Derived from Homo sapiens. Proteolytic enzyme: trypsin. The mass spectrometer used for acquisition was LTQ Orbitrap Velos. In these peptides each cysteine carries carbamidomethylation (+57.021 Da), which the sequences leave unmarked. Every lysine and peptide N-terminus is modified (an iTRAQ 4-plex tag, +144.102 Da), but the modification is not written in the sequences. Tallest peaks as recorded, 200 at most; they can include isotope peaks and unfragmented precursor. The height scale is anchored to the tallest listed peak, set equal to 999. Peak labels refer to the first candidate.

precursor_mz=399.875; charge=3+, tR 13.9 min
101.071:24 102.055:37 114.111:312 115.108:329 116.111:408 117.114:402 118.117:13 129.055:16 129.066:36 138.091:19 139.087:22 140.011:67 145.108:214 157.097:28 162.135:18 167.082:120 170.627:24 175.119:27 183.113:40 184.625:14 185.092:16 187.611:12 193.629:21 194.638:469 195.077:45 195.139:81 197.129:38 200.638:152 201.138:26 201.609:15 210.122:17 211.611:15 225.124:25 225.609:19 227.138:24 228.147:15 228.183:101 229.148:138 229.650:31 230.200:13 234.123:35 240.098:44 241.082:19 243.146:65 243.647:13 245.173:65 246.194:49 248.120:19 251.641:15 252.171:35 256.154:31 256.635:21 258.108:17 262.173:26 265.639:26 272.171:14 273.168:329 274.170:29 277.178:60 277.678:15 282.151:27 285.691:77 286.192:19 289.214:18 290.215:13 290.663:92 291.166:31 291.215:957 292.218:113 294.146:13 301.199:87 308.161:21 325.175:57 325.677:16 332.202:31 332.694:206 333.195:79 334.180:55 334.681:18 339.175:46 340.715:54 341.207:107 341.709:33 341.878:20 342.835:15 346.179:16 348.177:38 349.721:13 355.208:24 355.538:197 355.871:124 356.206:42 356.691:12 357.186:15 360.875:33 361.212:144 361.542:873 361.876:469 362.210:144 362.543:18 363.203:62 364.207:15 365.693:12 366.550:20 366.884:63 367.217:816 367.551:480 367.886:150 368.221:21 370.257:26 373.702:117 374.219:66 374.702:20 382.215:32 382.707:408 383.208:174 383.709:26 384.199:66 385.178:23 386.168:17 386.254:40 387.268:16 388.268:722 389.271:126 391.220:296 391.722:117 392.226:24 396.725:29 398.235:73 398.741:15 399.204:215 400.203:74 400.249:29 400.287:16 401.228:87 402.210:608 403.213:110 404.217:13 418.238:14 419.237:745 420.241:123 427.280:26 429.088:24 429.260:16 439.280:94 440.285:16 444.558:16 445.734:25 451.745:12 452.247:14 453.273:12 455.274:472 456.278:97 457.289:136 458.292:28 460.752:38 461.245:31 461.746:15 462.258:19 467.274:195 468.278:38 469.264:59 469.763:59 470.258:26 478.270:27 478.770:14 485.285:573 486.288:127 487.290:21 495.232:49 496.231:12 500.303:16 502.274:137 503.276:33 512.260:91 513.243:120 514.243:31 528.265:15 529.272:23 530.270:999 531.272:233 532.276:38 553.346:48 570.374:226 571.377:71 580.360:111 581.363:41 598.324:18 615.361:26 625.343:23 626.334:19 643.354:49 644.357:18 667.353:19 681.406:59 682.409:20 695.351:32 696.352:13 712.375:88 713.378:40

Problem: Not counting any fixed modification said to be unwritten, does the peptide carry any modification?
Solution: Yes. Modification entry: phosphorylation on S5.

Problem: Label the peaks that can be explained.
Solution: 291.215 = y1 +K | 388.268 = y2 +P | 194.638 = y2 2+ | 273.168 = b1 +Q | 402.210 = b2 +E | 530.270 = b3 +Q | 643.354 = b4 +L | 370.257 = y2-H2O | 457.289 = y3-H3PO4 | 229.148 = y3-H3PO4 2+ | 570.374 = y4-H3PO4 | 285.691 = y4-H3PO4 2+ | 349.721 = y5-H3PO4 2+ | 384.199 = b2-H2O | 512.260 = b3-H2O | 513.243 = b3-NH3 | 625.343 = b4-H2O | 626.334 = b4-NH3 | 712.375 = b5-H3PO4 | 245.173 = a1 | 374.219 = a2 | 502.274 = a3 | 615.361 = a4 | 367.217 = prec-H3PO4 3+ | 240.098 = internal EQ-H2O | 258.108 = internal EQ | 101.071 = imm(Q) | 102.055 = imm(E) | 145.108 = tag ion | 114.111 = reporter ion | 115.108 = reporter ion | 116.111 = reporter ion | 117.114 = reporter ion | 118.117 = reporter ion isotope | 195.139 = y2 2+ isotope | 229.650 = y3-H3PO4 2+ isotope | 274.170 = b1 isotope | 286.192 = y4-H3PO4 2+ isotope | 292.218 = y1 isotope | 367.551 = prec-H3PO4 3+ isotope | 367.886 = prec-H3PO4 3+ 2nd isotope | 368.221 = prec-H3PO4 3+ 3rd isotope | 389.271 = y2 isotope | 403.213 = b2 isotope | 404.217 = b2 2nd isotope | 458.292 = y3-H3PO4 isotope | 503.276 = a3 isotope | 514.243 = b3-NH3 isotope | 531.272 = b3 isotope | 532.276 = b3 2nd isotope | 571.377 = y4-H3PO4 isotope | 644.357 = b4 isotope | 713.378 = b5-H3PO4 isotope

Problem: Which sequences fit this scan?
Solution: QEQLS(+79.97)PK (secure, 99%)

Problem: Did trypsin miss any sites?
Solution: Zero.

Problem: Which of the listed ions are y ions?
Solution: y1 and y2.